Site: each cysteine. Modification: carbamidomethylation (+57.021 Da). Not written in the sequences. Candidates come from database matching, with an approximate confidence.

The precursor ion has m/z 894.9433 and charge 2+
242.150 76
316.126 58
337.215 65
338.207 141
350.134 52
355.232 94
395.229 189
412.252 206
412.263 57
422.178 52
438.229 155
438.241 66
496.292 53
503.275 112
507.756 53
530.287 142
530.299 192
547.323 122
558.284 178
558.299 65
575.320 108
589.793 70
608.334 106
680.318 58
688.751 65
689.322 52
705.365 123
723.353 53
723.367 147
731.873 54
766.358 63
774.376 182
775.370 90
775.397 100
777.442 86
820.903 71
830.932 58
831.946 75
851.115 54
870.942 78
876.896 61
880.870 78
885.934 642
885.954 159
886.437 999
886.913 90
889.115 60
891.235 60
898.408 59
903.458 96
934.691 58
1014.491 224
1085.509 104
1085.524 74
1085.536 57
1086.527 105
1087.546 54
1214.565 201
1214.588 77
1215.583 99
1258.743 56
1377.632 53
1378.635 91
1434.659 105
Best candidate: QLLGYEAQYDAVSGFK - high, 99%
Mods: none; Chemical formula: C82H121N19O26; Monoisotopic mass: 1787.8730 Da; Precursor mass error: -0.5 ppm; Explained intensity: 59%; From protein: GDP-mannose 4,6-dehydratase (NEF87_004317, A0ABY6HWY8); Protein positions: 290-305; Precursor neutral mass: 1787.872 Da
Peaks accounted for: 886.44 -> y8; 885.93 -> precursor-H2O 2+; 1014.49 -> y9; 412.25 -> b4; 1214.57 -> y11; 395.23 -> b4-NH3; 774.38 -> y14 2+; 438.23 -> y4; 723.37 -> y7; 338.21 -> b3-NH3; 705.37 -> y7-H2O; 547.32 -> a5; 575.32 -> b5; 608.33 -> y6; 1434.66 -> y13; 775.40 -> b7; 903.46 -> b8; 355.23 -> b3; 242.15 -> b2; 1085.52 -> y10; 558.30 -> b5-NH3; 680.32 -> y12-H2O 2+; 507.76 -> y9 2+; 1377.63 -> y12; 350.13 -> GYE internal; 689.32 -> y12 2+

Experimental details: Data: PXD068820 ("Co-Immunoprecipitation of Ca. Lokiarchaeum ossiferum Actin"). Origin (species): Candidatus Lokiarchaeum ossiferum. Proteolytic enzyme: trypsin. The data come from timsTOF HT.